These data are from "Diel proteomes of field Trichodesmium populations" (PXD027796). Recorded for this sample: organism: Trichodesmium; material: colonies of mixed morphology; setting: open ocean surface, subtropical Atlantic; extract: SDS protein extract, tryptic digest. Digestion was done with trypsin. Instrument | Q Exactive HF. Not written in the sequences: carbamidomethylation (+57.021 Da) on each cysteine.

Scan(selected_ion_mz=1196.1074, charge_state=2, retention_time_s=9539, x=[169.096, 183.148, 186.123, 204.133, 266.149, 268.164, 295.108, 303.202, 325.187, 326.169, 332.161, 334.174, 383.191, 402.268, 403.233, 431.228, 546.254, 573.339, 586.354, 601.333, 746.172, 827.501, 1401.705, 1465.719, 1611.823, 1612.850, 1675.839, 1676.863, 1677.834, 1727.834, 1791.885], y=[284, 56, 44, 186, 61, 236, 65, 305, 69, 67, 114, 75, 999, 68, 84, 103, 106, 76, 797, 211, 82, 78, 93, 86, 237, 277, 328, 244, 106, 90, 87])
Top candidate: GIYPAVDPLDSTSTM(ox)LQPSVVGK (99%)
Explained intensity: 72%; Bond coverage: 10 of 22; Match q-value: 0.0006
Fragment matches: 204.133 = y2; 303.202 = y3; 402.268 = y4; 586.354 = y6; 827.501 = y8; 1465.719 = y14; 1675.839 = y16; 334.174 = b3; 431.228 = b4; 601.333 = b6; 186.123 = y2-H2O; 403.233 = a4; 573.339 = a6; 169.096 = int(PA); 268.164 = int(PAV); 326.169 = int(DPL); 332.161 = int(YPA); 383.191 = int(PAVD)